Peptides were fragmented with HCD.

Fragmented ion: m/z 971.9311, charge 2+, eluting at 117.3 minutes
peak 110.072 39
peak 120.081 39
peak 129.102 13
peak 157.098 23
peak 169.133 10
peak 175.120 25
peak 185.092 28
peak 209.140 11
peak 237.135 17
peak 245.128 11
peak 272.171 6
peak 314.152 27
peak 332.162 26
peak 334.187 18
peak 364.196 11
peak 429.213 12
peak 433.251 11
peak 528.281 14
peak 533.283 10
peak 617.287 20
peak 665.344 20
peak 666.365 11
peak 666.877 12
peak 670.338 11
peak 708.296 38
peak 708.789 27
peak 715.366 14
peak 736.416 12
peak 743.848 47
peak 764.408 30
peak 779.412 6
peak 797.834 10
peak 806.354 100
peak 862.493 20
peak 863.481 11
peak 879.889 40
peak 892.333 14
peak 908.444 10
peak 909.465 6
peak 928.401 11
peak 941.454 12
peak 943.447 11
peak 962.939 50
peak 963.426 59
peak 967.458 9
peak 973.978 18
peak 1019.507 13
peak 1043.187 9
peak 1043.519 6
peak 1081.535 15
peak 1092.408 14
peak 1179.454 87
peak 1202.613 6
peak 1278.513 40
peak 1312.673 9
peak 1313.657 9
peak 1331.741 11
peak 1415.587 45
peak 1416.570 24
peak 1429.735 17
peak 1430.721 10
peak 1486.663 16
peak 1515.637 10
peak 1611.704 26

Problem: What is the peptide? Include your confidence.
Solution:
1) SPFPVHVSEAC(+57.02)N(+0.98)PNAC(+57.02)R (95%)

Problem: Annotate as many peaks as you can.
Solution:
ion	m/z
y1	175.120
y5	617.287
y7	892.333
y9	1092.408
y10	1179.454
y11	1278.513
y12	1415.587
y12^2+	708.296
y14	1611.704
y14^2+	806.354
y15^2+	879.889
y16^2+	928.401
b2	185.092
b3	332.162
b4	429.213
b5	528.281
b6	665.344
b7	764.408
y14-17^2+	797.834
b3-18	314.152
a2	157.098
a7	736.416
precursor-18^2+	962.939
precursor-17^2+	963.426
internal VH-28	209.140
internal VH	237.135
internal PF	245.128
internal PVH	334.187
imm(H)	110.072
imm(F)	120.081